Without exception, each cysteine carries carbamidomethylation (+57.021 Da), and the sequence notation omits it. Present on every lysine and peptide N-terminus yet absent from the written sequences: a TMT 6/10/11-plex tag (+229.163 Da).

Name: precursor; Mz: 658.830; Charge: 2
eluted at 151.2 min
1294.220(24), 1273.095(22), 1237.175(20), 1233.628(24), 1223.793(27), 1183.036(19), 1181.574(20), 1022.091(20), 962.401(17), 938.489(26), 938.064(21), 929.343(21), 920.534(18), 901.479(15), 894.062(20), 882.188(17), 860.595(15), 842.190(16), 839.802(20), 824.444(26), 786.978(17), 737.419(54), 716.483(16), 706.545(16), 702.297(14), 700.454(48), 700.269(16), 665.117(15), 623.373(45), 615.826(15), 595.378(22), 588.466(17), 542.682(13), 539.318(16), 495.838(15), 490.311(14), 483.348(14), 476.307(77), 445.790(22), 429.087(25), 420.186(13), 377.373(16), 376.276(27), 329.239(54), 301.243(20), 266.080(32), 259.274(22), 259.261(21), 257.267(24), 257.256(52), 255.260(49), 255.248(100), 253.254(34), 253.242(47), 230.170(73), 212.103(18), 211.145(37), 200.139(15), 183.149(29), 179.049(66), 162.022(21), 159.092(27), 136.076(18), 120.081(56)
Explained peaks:
179.049 → y1
266.080 → y2
329.239 → b1
476.307 → b2
623.373 → b3
737.419 → b4
824.444 → b5
938.489 → b6
301.243 → a1
595.378 → a3
120.081 → imm. F
230.170 → tag ion
Putative peptide: VFFNSNLSC (99%)
PTMs: only the fixed ones | Chemical formula: C56[13C]4H90N13[15N]O17S | Explained intensity: 31% | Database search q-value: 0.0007 | Organism: Cyprinodon variegatus | Neutral mass: 1315.645 Da | Specificity: one end was not made by the enzyme

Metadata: Species of origin: Cyprinodon variegatus. Recorded for this sample: run type: fraction series; material: liver; sex: male; TMT mix: 5 ethinyl estradiol 100 ng/L pools and 5 solvent control (DMSO) pools; time: 7 days exposure. Proteolysis was carried out with trypsin. Measured on LTQ Orbitrap Elite.